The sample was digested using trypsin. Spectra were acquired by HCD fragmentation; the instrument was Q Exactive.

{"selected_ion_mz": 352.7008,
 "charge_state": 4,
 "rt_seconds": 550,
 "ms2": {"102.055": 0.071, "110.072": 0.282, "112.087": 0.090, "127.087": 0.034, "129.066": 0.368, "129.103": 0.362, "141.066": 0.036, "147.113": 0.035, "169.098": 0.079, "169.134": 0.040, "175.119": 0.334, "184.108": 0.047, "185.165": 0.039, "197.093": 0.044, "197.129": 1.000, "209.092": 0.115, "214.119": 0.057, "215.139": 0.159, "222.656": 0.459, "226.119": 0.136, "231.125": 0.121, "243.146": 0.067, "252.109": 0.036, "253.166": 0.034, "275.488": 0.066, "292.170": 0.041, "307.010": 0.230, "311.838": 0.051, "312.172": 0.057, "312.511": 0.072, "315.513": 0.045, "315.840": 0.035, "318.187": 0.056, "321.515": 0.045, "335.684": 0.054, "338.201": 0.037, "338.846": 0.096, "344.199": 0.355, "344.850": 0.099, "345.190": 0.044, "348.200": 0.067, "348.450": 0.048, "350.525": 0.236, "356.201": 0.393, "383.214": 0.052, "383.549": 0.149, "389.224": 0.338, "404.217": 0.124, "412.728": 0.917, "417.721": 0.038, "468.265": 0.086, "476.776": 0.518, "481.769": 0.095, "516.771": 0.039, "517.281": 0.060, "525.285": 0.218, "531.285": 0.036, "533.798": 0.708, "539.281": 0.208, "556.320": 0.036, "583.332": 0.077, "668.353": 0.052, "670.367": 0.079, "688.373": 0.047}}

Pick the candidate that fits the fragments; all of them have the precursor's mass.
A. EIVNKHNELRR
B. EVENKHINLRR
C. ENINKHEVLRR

Candidate A, EIVNKHNELRR. Series b and y, matched ions: 11 for A, 3 for B and 3 for C.

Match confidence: 0.99
Fragment matches:
y6²⁺: 412.728
y8²⁺: 533.798
y7²⁺: 476.776
y3²⁺: 222.656
y8³⁺: 356.201
y5²⁺: 344.199
y9³⁺: 389.224
y1: 175.119
immonium H: 110.072
y8-NH3²⁺: 525.285
a2: 215.139
y6-NH3²⁺: 404.217
immonium R-NH3: 112.087
y7-NH3²⁺: 468.265
y5-NH3: 670.367
y9²⁺: 583.332
a1: 102.055
internal NK: 243.146
precursor-H2O⁴⁺: 348.200
y6³⁺: 275.488
internal VN: 214.119
y7³⁺: 318.187
y5-NH3²⁺: 335.684
precursor-H2O⁴⁺ 13C: 348.450
y9⁴⁺: 292.170
internal HN: 252.109
y4-NH3: 556.320